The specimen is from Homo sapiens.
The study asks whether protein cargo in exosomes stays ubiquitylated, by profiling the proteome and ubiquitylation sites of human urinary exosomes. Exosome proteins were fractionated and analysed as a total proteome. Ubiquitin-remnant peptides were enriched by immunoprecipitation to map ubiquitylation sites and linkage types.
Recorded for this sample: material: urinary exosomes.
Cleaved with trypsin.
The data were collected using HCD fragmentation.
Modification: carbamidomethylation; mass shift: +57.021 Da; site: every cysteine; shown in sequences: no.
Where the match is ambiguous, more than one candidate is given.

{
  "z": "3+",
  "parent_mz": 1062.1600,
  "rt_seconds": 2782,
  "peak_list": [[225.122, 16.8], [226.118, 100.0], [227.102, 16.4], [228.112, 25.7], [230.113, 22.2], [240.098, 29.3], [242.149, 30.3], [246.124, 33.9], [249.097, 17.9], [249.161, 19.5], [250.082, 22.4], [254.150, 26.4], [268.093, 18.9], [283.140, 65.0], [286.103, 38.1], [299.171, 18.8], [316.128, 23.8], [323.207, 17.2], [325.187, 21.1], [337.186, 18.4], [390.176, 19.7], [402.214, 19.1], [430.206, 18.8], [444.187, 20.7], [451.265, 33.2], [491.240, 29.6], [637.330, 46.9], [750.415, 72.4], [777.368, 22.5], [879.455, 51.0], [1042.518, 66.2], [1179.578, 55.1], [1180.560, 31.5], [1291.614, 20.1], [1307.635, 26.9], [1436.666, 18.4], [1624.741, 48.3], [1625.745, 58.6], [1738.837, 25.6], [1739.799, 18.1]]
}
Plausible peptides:
1. ESSWPQGFGQ[+0.9840]LTQLGMEQHYELGEYIR (very low)
2. ESSWPQ[+0.9840]GFGQLTQLGMEQHYELGEYIR (very low)
3. ESSWPQGFGQLTQ[+0.9840]LGMEQHYELGEYIR (very low)
4. ESSWPQGFGQLTQLGMEQHYELGEYIR picked at isotope +1 (very low)
Source protein: Prostatic acid phosphatase (ACP3, P15309)
Peak assignments (best match): y6 (750.415); y8 (1042.518); internal-PQG (283.140); y13 isotope (1625.745); y9 (1179.578); y7 (879.455); y13 (1624.741); y5 (637.330); b3-H2O (286.103); y3 (451.265); y10 (1307.635); internal-QGFG (390.176); internal-PQGF (430.206); internal-QLG (299.171); y11 (1436.666)